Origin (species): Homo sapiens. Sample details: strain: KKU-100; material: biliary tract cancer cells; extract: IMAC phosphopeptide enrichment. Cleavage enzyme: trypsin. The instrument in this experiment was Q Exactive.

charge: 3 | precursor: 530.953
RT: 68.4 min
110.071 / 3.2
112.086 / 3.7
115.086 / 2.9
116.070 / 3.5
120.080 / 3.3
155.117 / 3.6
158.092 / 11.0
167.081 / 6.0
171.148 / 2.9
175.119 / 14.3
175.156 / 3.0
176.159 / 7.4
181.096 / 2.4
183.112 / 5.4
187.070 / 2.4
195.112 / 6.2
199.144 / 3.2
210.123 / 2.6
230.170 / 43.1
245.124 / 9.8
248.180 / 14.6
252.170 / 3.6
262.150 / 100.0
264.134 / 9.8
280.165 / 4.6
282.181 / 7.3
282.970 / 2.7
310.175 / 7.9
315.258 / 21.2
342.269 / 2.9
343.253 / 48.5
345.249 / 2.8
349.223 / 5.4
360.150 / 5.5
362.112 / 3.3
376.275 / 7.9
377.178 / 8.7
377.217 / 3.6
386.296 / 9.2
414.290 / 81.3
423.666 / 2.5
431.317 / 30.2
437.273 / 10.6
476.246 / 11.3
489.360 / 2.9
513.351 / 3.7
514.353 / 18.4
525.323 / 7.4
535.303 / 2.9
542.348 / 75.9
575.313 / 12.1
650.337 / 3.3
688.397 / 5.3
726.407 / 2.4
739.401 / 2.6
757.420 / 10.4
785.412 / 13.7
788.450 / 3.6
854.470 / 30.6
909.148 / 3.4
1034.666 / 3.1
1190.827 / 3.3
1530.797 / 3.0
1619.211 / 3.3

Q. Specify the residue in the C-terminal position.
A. That is arginine (R).

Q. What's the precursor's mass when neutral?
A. Neutral mass: 1589.837 Da; formula: (m/z − 1.00728) × 3.

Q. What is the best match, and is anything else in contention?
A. (+229.16)-LAQPPS(+79.97)LVVDSR
Chance of being right: 0.99
Alternative assignments: nothing close

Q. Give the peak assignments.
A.
m/z 175.119: y1
m/z 262.150: y2
m/z 377.178: y3
m/z 476.246: y4
m/z 575.313: y5
m/z 688.397: y6
m/z 343.253: b1
m/z 414.290: b2
m/z 542.348: b3
m/z 158.092: y1-NH3
m/z 245.124: y2-NH3
m/z 360.150: y3-NH3
m/z 757.420: y7-H3PO4
m/z 854.470: y8-H3PO4
m/z 525.323: b3-NH3
m/z 315.258: a1
m/z 386.296: a2
m/z 514.353: a3
m/z 171.148: internal VV-CO
m/z 195.112: internal PP
m/z 199.144: internal VV
m/z 362.112: internal PPS(+79.97)
m/z 112.086: imm R-NH3
m/z 230.170: whole tag

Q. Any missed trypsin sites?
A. Missed sites: 0.

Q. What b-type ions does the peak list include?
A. b1, b2 and b3.

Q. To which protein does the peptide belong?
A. E3 ubiquitin-protein ligase RNF31 (RNF31, Q96EP0), residues 378 to 389.